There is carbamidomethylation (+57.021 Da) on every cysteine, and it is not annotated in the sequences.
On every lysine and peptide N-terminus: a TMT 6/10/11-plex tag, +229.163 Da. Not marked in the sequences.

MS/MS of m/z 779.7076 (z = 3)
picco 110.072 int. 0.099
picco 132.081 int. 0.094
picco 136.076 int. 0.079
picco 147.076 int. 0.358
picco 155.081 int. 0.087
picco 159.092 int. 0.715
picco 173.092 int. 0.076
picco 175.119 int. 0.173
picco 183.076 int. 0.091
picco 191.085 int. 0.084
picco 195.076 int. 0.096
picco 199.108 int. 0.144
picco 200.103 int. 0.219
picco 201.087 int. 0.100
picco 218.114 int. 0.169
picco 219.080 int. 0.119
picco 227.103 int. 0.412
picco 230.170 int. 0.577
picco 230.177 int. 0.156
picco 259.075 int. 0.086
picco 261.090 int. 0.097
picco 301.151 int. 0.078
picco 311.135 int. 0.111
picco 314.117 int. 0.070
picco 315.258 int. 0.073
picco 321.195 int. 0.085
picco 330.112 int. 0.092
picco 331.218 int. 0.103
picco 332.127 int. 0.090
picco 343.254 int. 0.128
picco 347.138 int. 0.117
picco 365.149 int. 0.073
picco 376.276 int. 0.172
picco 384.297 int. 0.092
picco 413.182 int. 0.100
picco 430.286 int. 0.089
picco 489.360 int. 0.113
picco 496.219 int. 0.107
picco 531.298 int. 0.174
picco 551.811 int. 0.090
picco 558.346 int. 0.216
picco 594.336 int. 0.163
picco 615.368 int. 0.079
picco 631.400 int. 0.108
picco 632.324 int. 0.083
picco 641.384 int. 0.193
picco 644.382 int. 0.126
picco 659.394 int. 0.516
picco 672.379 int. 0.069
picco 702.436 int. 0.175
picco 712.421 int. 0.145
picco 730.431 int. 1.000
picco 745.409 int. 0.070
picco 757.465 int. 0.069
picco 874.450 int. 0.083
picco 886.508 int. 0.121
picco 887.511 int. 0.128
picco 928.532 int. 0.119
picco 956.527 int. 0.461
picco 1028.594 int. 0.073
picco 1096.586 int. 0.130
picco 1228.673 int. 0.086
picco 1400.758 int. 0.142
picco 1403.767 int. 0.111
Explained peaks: y_1 147.076, y_2 218.114, y_3 365.149, b_1 343.254, b_2 430.286, b_3 558.346, b_4 659.394, b_5 730.431, b_7 956.527, y_2-18 200.103, y_2-17 201.087, y_3-64 301.151, y_3-18 347.138, b_4-18 641.384, b_5-18 712.421, a_1 315.258, a_4 631.400, a_5 702.436, a_7 928.532, TA-18 internal 155.081, TA internal 173.092, M[+15.9949]A-28 internal 191.085, PE-28 internal 199.108, M[+15.9949]A internal 219.080, PE internal 227.103, ME internal 261.090, AME-18 internal 314.117, AME internal 332.127, PEW internal 413.182, immonium W 159.092, intact tag 230.170
Peptide call: ISQTAPEWTAQAMEAQM[+15.9949]AQ [likely, 70%]; else ISQTAPEWTAQAM[+15.9949]EAQMAQ [unlikely, 25%]
Positional isomers that this scan does not fully resolve.
Protein: COP9 signalosome complex subunit 4 (COPS4, Q9BT78)
Position in protein: 388-406
Organism: Homo sapiens

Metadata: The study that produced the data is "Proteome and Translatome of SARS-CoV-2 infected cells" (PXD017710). The specimen is from Homo sapiens. Recorded for this sample: run type: fraction series; material: cells; fraction: 4. Digestion was done with trypsin. For these measurements the instrument was Q Exactive HF and fragmentation was done by HCD.